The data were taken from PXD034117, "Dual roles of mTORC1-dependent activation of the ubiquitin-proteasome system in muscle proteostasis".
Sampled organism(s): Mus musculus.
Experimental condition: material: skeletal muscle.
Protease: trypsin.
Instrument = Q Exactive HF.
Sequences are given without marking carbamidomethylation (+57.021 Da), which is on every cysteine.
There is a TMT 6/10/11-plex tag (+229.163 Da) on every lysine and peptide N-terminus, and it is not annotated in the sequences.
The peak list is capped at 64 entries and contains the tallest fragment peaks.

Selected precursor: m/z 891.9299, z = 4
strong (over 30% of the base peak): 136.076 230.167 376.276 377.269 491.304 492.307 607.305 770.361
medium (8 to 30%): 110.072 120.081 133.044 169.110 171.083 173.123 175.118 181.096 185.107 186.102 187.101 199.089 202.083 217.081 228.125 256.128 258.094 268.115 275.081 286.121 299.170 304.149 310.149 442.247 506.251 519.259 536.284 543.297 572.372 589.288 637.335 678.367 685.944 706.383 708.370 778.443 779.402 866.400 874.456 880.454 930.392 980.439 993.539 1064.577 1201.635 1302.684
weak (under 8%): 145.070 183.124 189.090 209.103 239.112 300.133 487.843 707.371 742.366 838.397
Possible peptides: {"M[+15.9949]ETYCNSGSTDTSSVINAVTHALTAATPYTR": "probable, 90%"}
Modified residues: oxidation on M1 | Calculated monoisotopic mass: 3563.6711 Da | Share of listed intensity explained: 34% | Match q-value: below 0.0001 | Source protein: D-beta-hydroxybutyrate dehydrogenase, mitochondrial (Bdh1, Q80XN0) | Taxon: Mus musculus | Order not fixed by the main ion series: M1-E2, T3-Y4, N6-V19, P28-T30
Explained peaks:
immonium Y	136.076
b(4)	770.361
y(4)	536.284
immonium C(cam)	133.044
immonium H	110.072
y(8)	880.454
b(3)-CH4SO	543.297
y(10)	1064.577
y(9)	993.539
y(12)	1302.684
y(1)	175.118
y(6)	708.370
b(2)	506.251
b(5)	930.392
y(4)-NH3	519.259
y(7)	779.402
y(11)	1201.635
y(5)	637.335
int INA	299.170
b(6)-CH4SO	980.439
b(3)-H2O	589.288
a(4)	742.366